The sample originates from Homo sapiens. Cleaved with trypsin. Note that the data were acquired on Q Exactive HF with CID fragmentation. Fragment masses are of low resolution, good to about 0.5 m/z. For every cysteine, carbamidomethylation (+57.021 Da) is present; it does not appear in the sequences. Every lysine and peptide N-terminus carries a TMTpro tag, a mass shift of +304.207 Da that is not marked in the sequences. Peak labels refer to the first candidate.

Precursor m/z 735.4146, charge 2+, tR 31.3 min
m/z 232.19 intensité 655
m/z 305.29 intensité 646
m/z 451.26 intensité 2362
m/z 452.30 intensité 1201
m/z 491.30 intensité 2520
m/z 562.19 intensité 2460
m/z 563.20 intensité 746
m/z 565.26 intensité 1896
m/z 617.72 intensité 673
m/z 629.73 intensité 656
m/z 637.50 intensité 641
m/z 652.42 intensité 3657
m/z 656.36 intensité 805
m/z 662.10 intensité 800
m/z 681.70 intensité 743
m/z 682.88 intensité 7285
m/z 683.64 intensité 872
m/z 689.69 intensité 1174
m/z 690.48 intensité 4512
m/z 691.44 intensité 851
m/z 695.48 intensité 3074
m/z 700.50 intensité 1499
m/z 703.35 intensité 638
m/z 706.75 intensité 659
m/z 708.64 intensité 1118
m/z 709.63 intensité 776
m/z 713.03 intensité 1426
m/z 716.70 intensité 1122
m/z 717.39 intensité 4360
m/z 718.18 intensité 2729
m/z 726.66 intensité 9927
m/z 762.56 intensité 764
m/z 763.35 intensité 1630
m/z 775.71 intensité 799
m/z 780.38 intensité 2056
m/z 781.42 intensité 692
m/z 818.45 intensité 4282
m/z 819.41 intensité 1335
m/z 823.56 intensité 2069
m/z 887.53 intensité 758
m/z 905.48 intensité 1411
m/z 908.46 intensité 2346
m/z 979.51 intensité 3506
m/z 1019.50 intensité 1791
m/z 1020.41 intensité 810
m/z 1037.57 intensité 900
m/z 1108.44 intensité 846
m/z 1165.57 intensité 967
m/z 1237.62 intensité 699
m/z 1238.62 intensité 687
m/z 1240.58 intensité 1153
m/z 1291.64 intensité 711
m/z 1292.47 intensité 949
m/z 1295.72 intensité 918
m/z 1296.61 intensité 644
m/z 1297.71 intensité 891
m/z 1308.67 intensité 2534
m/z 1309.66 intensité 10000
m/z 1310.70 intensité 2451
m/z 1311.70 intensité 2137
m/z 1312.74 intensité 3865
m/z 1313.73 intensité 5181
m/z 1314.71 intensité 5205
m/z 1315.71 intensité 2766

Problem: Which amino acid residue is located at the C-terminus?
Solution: The residue is lysine (K).

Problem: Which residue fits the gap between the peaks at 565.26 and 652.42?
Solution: The peaks are 87.16 apart, matching serine (S) with residue mass 87.03.

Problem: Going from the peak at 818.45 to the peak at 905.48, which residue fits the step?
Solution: Subtraction gives 87.03, which matches the residue mass of serine (S) (87.03).

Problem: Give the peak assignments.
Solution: 451.26 [y1+ +K], 565.26 [y2+ +N], 652.42 [y3+ +S], 780.38 [y4+ +Q], 908.46 [y5+ +Q], 979.51 [y6+ +A], 1108.44 [y7+ +E], 491.30 [b2+ +GE], 562.19 [b3+ +A], 690.48 [b4+ +Q], 818.45 [b5+ +Q], 905.48 [b6+ +S], 1019.50 [b7+ +N], 762.56 [y4-H2O+], 763.35 [y4-NH3+], 887.53 [b6-H2O+], 726.66 [precursor-H2O++], 563.20 [b3+ iso1], 691.44 [b4+ iso1], 781.42 [y4+ iso1], 819.41 [b5+ iso1], 1020.41 [b7+ iso1]

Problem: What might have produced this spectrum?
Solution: GEAQQSNK
Match probability: 99%